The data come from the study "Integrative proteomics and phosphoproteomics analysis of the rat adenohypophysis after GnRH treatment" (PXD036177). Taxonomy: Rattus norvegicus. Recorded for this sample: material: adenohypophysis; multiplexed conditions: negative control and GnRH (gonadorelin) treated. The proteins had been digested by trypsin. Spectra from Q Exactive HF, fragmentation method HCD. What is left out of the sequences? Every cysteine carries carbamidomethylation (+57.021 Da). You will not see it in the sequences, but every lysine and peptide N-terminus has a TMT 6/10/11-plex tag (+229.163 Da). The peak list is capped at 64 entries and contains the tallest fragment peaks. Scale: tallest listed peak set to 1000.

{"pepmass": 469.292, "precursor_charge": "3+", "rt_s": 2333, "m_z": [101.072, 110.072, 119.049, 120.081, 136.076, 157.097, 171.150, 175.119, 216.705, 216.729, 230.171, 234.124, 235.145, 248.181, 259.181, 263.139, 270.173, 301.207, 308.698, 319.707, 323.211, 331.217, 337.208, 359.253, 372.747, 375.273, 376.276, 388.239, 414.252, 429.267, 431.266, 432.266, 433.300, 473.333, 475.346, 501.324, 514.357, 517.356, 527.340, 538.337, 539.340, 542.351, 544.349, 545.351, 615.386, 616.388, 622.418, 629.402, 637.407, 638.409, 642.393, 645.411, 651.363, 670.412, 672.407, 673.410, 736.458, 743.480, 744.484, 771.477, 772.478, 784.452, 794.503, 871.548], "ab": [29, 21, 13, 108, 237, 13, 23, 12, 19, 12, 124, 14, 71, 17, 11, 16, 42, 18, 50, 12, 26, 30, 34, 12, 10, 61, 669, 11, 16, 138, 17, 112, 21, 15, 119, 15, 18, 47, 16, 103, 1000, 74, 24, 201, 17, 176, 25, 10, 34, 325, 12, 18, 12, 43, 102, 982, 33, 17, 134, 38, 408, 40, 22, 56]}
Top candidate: AQLQNFVK
Match probability: 99%
Chemical formula: C59[13C]8H110N14[15N]2O16
Matched intensity: 24%
Bonds covered: 7 of 7
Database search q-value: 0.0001
Source protein: Arf-GAP with coiled-coil, ANK repeat and PH domain-containing protein 2 (Acap2, Q5FVC7)
Position in protein: 107-114
Order not shown by the fragments: none
Fragment ions: 376.276: y1; 475.346: y2; 622.418: y3; 736.458: y4; 301.207: b1; 429.267: b2; 542.351: b3; 670.412: b4; 784.452: b5; 359.253: y1-NH3; 514.357: a3; 101.072: imm. Q; 120.081: imm. F; 230.171: cleaved tag